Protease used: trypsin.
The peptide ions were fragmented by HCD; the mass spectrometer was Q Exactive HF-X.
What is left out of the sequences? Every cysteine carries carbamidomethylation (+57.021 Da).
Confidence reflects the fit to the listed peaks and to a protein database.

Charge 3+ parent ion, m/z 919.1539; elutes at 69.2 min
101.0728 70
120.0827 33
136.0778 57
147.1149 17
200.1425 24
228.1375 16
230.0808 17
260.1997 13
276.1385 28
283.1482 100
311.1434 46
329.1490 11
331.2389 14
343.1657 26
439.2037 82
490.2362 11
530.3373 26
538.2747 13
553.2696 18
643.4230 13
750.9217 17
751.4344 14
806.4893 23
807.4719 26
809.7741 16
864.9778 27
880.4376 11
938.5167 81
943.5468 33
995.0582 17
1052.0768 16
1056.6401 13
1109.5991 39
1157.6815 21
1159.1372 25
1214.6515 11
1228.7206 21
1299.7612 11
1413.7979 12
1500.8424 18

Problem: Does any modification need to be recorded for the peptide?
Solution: None.

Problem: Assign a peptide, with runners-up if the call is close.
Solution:
- YFQVDNIFDLSNAATLHYIAQALK (0.99)

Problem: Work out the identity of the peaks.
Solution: imm Q (101.0728); imm F (120.0827); imm Y (136.0778); y1 (147.1149); int QV-CO (200.1425); int QV (228.1375); int DN (230.0808); y2 (260.1997); int FQ (276.1385); a2 (283.1482); b2 (311.1434); int VDN (329.1490); y3 (331.2389); int QVD (343.1657); b3 (439.2037); int FQVD (490.2362); y5 (530.3373); b4 (538.2747); y6 (643.4230); y14 2+ (750.9217); y7 (806.4893); y15 2+ (807.4719); y16 2+ (864.9778); b7 (880.4376); y17 2+ (938.5167); y8 (943.5468); y18 2+ (995.0582); y19 2+ (1052.0768); y9 (1056.6401); y20 2+ (1109.5991); y10 (1157.6815); y21 2+ (1159.1372); y22-NH3 2+ (1214.6515); y11 (1228.7206); y12 (1299.7612); y13 (1413.7979); y14 (1500.8424)

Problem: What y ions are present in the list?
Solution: y1, y2, y3, y5, y6, y7, y8, y9, y10, y11, y12, y13, y14, y15, y16, y17, y18, y19, y20 and y21.

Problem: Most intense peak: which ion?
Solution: Identity of m/z 283.1482: a2 - the first 2 residues (YF), charge 1+, minus CO.